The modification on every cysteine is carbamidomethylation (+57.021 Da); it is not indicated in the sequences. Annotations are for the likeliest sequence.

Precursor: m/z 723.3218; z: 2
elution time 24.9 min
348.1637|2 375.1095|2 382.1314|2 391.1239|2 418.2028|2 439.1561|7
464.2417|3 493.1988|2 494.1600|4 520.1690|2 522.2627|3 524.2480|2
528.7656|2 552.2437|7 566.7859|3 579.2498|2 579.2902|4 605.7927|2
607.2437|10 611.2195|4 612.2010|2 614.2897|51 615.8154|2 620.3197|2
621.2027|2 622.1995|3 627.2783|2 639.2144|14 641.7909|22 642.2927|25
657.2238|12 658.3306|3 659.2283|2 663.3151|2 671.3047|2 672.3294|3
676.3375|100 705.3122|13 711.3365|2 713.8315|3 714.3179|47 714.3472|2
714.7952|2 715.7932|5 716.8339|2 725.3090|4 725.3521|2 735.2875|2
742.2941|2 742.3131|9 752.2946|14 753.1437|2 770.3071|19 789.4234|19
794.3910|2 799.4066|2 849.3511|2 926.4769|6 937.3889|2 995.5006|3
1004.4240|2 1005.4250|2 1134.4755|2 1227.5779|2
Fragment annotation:
b3: 391.12
y3-NH3: 418.20
internal GDEH: 439.16
b4: 520.17
y4: 522.26
y5: 579.29
y11 2+: 614.29
b5-H2O: 639.21
b5: 657.22
y6-H2O: 658.33
y6: 676.34
parent-H2O 2+: 714.32
a6: 742.31
b6-H2O: 752.29
b6: 770.31
y7: 789.42
b7-H2O: 849.35
y8: 926.48
y11: 1227.58
Rank 1: W(+31.99)GDEHIPGSPYR
Assignment confidence: fairly confident
Chemical formula: C64H88N18O21; Monoisotopic mass: 1444.6371 Da; Mass error: -5.6 ppm; Explained intensity: 65%; Protein's organism: Homo sapiens; Measured neutral mass: 1444.629 Da; Stretches of unproven order: G2-D3, S9-R12

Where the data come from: Sample origin: Homo sapiens. The sample: material: esophagogastric junction tissue. Protein digestion was performed with trypsin. Spectra were acquired on autoflex.